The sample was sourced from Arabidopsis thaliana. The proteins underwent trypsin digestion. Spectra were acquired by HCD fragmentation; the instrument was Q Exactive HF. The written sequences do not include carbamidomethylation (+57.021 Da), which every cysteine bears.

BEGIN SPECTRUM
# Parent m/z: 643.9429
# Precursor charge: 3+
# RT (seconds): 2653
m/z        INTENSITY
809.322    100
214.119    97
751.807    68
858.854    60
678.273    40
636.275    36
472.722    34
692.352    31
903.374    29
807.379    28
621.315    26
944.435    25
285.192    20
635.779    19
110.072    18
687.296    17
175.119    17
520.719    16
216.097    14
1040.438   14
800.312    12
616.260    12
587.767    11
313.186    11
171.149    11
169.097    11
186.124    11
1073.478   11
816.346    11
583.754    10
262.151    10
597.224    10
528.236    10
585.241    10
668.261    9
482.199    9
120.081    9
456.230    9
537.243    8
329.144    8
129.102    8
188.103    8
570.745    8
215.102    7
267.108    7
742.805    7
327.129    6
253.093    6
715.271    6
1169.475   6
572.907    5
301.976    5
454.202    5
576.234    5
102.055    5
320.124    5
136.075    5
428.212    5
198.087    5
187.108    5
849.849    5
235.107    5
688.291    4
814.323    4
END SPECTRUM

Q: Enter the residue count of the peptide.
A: Peptide length = 18 residues.

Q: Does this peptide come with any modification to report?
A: The answer is no.

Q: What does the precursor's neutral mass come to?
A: Neutral mass: 1928.807 Da; formula: (m/z − 1.00728) × 3.

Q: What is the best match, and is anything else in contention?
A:
1. GGVVDFGEEHSEACGHSR, probability 99%

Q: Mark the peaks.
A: 102.06 (imm(E)); 110.07 (imm(H)); 120.08 (imm(F)); 175.12 (y1); 186.12 (a3); 187.11 (internal-VD-CO); 214.12 (b3); 215.10 (internal-VD); 262.15 (y2); 267.11 (internal-EH); 285.19 (a4); 313.19 (b4); 320.12 (internal-DFG); 428.21 (b5); 456.23 (y4); 520.72 (y9 2+); 572.91 (y15 3+); 576.23 (y10-H2O 2+); 585.24 (y10 2+); 616.26 (y5); 678.27 (y12 2+); 687.30 (y6); 742.81 (y13-H2O 2+); 751.81 (y13 2+); 800.31 (y14-H2O 2+); 809.32 (y14 2+); 816.35 (y7); 849.85 (y15-H2O 2+); 858.85 (y15 2+); 903.37 (y8); 1040.44 (y9); 1169.48 (y10)
Looks chimeric with: NTEHDAPYWR/2 at m/z 644.79, with 216.10 (b2); 482.20 (b4); 597.22 (b5); 621.32 (y4); 668.26 (b6); 692.35 (y5); 807.38 (y6); 944.44 (y7); 1073.48 (y8)